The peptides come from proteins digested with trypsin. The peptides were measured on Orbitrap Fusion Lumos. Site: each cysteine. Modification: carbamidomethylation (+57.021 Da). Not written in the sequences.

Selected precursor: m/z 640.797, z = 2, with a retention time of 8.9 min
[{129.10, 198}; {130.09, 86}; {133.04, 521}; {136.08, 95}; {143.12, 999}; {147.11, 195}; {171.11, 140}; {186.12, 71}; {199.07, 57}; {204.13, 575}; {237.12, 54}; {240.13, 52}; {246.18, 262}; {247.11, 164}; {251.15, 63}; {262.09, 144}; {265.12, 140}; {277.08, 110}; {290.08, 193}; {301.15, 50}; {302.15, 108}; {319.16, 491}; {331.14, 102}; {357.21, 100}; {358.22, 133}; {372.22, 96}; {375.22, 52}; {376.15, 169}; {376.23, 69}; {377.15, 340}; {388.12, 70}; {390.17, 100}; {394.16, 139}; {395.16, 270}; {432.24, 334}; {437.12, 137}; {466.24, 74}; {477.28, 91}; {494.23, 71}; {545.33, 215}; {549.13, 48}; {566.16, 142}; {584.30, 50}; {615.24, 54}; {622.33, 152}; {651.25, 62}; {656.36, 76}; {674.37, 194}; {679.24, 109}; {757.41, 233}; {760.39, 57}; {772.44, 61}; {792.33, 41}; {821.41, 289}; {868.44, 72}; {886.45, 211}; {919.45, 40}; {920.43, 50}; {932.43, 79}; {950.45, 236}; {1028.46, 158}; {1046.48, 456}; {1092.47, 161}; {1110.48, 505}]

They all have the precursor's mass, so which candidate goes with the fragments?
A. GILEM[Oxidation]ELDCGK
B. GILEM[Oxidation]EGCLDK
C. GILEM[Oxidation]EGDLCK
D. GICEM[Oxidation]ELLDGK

D, which is GICEM[Oxidation]ELLDGK. b and y ion matches: 4 for A, 4 for B, 3 for C and 11 for D.

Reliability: 0.99
Peak assignments:
a2 143.12
y2 204.13
imm C(cam) 133.04
y9 1110.48
y3 319.16
y9-CH4SO 1046.48
y4 432.24
y7 821.41
y8 950.45
y7-CH4SO 757.41
y5 545.33
y8-CH4SO 886.45
y1-H2O 129.10
y1 147.11
y6 674.37
internal CE 290.08
y9-H2O 1092.47
internal CE-CO 262.09
internal CEM[Oxidation]E 566.16
b2 171.11
internal CEM[Oxidation] 437.12
internal EM[Oxidation] 277.08
b3 331.14
internal M[Oxidation]EL 390.17
y1-NH3 130.09
y8-H2O 932.43
y6-H2O 656.36
y2-H2O 186.12
y3-H2O 301.15